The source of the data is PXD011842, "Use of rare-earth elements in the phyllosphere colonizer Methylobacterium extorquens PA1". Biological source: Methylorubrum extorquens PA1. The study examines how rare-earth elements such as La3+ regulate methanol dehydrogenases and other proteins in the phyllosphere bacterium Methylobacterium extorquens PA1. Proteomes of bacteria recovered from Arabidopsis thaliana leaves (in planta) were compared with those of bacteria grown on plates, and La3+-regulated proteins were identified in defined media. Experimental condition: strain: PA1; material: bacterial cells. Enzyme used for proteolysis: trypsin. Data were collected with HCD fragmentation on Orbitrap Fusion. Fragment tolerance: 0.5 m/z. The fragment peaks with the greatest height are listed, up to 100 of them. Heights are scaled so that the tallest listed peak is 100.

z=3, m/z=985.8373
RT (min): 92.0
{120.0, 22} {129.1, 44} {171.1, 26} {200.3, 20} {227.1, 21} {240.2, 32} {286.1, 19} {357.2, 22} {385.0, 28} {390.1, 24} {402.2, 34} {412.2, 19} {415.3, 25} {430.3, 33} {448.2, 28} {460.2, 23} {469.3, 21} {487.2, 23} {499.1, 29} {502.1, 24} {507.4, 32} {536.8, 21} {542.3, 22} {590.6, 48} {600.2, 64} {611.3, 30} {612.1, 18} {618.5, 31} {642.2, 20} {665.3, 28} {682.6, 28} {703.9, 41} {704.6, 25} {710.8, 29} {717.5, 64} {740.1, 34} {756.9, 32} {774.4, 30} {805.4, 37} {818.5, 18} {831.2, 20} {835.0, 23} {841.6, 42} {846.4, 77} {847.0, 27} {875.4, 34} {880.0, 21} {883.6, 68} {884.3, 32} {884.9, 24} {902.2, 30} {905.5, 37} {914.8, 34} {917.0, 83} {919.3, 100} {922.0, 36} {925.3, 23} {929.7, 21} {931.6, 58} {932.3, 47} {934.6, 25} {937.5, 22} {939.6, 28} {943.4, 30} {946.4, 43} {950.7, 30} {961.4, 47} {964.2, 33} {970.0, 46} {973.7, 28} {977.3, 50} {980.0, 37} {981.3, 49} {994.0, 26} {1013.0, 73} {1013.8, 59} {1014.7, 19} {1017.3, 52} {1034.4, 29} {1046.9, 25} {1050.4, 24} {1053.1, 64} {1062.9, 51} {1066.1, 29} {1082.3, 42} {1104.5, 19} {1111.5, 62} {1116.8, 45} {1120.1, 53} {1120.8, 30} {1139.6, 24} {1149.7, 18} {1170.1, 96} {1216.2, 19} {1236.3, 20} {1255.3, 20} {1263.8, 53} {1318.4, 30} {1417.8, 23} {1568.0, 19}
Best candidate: SGDGLGMVDVSTAPTPAAVLDKLEVNAKAE (confidence 90%)
Mass error: -0.2 ppm | Intensity explained: 23% | Cleavages seen: 12 of 29 | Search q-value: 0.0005 | Precursor neutral mass: 2954.490 Da | Order taken from the database: S1-L5, S11-T12, P16-A18, V19-L20, D21-E30
Interpreted peaks:
y10 1116.8
y12(2+) 665.3
y15 1568.0
y16(2+) 835.0
y17(2+) 883.6
y18(2+) 919.3
y21(2+) 1062.9
y22(2+) 1120.1
y23(2+) 1170.1
y25(2+) 1263.8
b5 430.3
b6 487.2
b7 618.5
b8 717.5
b10 931.6
b5-H2O 412.2
b6-H2O 469.3
precursor-H2O(3+) 980.0